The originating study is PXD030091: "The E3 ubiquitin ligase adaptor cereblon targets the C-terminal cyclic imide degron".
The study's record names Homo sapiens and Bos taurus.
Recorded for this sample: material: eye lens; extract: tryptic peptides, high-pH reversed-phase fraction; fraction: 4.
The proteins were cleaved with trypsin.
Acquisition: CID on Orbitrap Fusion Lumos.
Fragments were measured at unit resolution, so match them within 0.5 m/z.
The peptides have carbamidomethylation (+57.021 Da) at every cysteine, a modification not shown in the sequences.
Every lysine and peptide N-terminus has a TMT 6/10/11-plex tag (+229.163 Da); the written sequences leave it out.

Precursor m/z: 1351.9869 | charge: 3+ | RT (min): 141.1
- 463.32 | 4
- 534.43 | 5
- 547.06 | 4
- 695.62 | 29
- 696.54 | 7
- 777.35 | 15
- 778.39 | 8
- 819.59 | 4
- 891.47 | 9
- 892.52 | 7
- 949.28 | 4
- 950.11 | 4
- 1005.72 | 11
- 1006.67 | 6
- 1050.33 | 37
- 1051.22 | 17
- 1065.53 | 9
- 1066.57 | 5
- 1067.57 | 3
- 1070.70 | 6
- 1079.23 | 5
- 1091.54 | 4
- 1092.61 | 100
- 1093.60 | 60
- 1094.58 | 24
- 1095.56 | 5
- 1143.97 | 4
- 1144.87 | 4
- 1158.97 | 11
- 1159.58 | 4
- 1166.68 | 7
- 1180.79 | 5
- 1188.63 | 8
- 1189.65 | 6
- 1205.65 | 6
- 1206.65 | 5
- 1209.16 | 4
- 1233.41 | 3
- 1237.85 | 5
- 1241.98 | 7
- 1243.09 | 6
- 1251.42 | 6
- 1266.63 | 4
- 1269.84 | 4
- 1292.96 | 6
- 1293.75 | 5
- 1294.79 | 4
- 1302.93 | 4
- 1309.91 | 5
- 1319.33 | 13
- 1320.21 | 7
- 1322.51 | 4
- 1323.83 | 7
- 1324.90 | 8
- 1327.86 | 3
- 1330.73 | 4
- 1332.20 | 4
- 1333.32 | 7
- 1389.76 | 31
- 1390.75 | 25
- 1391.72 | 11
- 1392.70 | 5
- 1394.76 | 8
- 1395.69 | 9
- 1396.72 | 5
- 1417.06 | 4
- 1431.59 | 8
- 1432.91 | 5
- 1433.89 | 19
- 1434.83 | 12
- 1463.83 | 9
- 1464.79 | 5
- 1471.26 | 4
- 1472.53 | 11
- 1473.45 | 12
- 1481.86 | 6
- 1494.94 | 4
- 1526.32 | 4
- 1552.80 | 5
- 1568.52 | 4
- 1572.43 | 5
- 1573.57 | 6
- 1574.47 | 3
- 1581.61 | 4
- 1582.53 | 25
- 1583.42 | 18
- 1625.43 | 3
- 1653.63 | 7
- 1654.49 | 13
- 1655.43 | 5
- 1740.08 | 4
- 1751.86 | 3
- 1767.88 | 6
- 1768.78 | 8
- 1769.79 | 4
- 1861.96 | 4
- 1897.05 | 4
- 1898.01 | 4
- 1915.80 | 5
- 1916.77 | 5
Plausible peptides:
  LFEGENFQGCKFELNDDYPSLPSMGWASK - 90%
Elemental formula: C175[13C]12H276N39[15N]3O54S2 | Precursor mass error: -12.5 ppm | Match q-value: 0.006 | Protein match: Beta-crystallin A2 (CRYBA2, P26444) | Residues: 110-138 | Observed mass: 4052.939 Da | Residues whose order the peaks leave open: L1-E5, Q8-K11, F12-E13, N15-D17, P19-S20, P22-M24, G25-W26, S28-K29
Fragment annotation: y2 +SK at 463.32; y3 +A at 534.43; y5 +GW at 777.35; y8 +PSM at 1092.61; y9 +L at 1205.65; y11 +PS at 1389.76; y11++ at 695.62; y12 +Y at 1552.80; y15 +NDD at 1897.05; y16++ +L at 1005.72; y22++ at 1494.94; y23++ +F at 1568.52; y24++ +N at 1625.43; b11 at 1768.78; b18++ at 1333.32; b21++ +PSL at 1481.86; y9-NH3 at 1188.63; b10-NH3 at 1394.76; y6-NH3 or a6 at 891.47; y5 isotope at 778.39; y8 isotope at 1093.60; y9-NH3 isotope at 1189.65; y9 isotope at 1206.65; y11 isotope at 1390.75; b10-NH3 isotope at 1395.69; b11 isotope at 1769.79